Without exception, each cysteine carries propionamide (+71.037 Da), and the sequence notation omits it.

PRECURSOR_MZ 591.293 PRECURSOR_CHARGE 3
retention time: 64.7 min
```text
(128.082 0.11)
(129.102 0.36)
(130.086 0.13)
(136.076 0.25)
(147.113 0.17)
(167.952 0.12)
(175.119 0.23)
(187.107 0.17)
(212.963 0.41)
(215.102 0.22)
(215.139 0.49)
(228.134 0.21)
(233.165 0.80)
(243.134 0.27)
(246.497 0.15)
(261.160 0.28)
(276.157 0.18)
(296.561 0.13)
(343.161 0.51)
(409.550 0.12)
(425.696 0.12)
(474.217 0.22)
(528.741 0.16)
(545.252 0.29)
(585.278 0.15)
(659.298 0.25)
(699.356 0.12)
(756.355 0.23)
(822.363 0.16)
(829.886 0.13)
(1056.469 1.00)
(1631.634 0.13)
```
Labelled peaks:
* 147.113 = y1
* 276.157 = y2
* 545.252 = y5
* 659.298 = y6
* 822.363 = y7
* 1056.469 = y9
* 528.741 = y9++
* 585.278 = y10++
* 756.355 = y13++
* 829.886 = y14++
* 261.160 = b2
* 129.102 = y1-H2O
* 130.086 = y1-NH3
* 233.165 = a2
* 187.107 = internal-DV-CO
* 215.102 = internal-DV
* 228.134 = internal-VQ
* 343.161 = internal-DVQ
* 136.076 = imm. Y
Leading candidate: IFDVQLPHYNPGDEK, firm, 99%
Modified residues: none
Calculated mass: 1770.8577 Da
Matched intensity: 68%
Bonds covered: 9 of 14
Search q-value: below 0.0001
Protein match: Prostacyclin synthase (PTGIS, Q29626)
Taxon: Bos taurus
Order not fixed by the main ion series: D3-Q5, P7-H8, P11-D13

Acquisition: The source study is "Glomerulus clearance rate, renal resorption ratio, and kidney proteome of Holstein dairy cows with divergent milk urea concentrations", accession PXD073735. Sample origin: Bos taurus. The proteins were cleaved with trypsin. These spectra were measured on Q Exactive HF.